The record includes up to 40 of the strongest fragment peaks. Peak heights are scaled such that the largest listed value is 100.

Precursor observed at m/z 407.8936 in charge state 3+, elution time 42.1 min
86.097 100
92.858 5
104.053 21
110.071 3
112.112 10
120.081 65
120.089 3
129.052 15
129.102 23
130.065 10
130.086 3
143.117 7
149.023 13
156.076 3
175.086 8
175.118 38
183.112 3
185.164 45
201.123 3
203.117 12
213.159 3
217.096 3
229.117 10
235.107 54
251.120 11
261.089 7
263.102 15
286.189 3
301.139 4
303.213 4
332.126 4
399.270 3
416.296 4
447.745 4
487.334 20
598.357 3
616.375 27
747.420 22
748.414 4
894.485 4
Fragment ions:
| m/z | ion |
|---|---|
| 86.097 | immonium L/I |
| 104.053 | immonium M |
| 120.081 | immonium F |
| 175.118 | y1 |
| 185.164 | a2 |
| 201.123 | internal LD-CO |
| 213.159 | b2 |
| 229.117 | internal LD |
| 235.107 | internal DF-CO |
| 261.089 | internal ME |
| 263.102 | internal DF |
| 286.189 | y2-NH3 |
| 303.213 | y2 |
| 332.126 | internal MEA |
| 399.270 | y3-NH3 |
| 416.296 | y3 |
| 447.745 | y7²⁺ |
| 487.334 | y4 |
| 616.375 | y5 |
| 747.420 | y6 |
| 894.485 | y7 |
Peptide: VLDFMEALKR
Probability correct: 99%
Also possible: n/a
Mods: none
Molecular formula: C55H92N14O15S
Calculated mass: 1220.6587 Da
Explained intensity: 76%
Bonds covered: 8 of 9
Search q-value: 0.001
Measured neutral mass: 1220.659 Da
Order not fixed by the main ion series: V1-L2

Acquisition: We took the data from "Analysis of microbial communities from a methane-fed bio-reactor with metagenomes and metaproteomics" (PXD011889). Microbial communities from a methane-fed bioreactor using selenate as the electron acceptor were studied to link community members to methane oxidation and selenate reduction. Metagenomes from biological replicates served as the protein database for metaproteomic detection of expressed proteins. Sample conditions: organism: bioreactor microbial community (Methylocystis, Pseudoxanthomonas, Meiothermus); treatment: methane with selenate as electron acceptor. Proteins were digested with trypsin. These are HCD spectra acquired on Q Exactive Plus.